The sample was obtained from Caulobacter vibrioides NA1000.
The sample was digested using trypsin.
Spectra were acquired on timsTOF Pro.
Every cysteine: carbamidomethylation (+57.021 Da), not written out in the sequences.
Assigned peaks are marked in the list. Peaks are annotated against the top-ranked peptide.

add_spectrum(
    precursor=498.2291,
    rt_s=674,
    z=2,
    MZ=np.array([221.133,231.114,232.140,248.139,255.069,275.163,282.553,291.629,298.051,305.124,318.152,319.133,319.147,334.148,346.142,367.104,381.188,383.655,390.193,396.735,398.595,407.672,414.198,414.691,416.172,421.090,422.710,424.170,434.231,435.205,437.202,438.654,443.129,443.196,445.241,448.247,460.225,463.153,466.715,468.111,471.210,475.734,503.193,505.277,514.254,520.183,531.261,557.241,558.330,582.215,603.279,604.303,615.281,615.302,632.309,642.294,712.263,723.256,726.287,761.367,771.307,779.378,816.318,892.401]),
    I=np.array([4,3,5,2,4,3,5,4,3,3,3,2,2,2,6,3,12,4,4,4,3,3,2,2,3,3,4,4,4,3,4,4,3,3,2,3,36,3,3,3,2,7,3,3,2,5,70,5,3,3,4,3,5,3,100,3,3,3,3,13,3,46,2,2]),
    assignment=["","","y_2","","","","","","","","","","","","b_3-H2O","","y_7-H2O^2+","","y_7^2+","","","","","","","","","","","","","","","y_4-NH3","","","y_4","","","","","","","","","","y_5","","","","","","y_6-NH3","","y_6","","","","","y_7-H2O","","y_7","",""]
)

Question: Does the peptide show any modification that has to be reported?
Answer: The answer is no.

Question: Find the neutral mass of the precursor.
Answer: The calculation (m/z − 1.00728) × 2 returns 994.444 Da.

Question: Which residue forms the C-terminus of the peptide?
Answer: R (arginine).

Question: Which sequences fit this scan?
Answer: DTFTANNGR
Match confidence: 0.99
Other possibilities: n/a

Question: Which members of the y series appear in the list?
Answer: y2, y4, y5, y6 and y7.

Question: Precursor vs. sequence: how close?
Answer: The m/z calculates to 498.2307, so the error is -3.2 ppm.

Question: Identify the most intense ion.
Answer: The ion observed at m/z 632.309 is y_6. It represents the last 6 residues (TANNGR), charge 1+.

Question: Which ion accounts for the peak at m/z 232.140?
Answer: m/z: 232.140 | Ion: y_2 | Description: the last 2 residues (GR), charge 1+